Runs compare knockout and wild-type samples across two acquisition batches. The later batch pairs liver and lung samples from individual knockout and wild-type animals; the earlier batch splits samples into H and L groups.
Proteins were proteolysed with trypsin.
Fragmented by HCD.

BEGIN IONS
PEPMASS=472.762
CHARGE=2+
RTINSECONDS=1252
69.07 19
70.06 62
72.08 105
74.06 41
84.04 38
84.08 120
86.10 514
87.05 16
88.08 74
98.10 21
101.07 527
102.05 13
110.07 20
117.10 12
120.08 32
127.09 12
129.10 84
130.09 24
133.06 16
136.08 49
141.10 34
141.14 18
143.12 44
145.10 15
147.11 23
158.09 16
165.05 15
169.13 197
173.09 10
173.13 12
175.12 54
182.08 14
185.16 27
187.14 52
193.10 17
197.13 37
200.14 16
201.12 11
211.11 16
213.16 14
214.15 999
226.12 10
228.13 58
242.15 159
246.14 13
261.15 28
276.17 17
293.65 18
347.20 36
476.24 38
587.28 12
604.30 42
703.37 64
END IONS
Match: [Carbamidomethyl]-AIVQEATR
Reliability: more likely than not, 75%
Competing matches: -
Fragment ions:
ion	m/z
immonium V	72.08
immonium T	74.06
immonium E-H2O	84.04
immonium L/I	86.10
a1	101.07
immonium E	102.05
int AT-CO	145.10
y1-NH3	158.09
int AT	173.09
y1	175.12
int IV-CO	185.16
int VQ-CO	200.14
int IV	213.16
a2	214.15
int VQ	228.13
b2	242.15
y2	276.17
y5-H2O^2	293.65
y3	347.20
y4	476.24
y5-NH3	587.28
y5	604.30
y6	703.37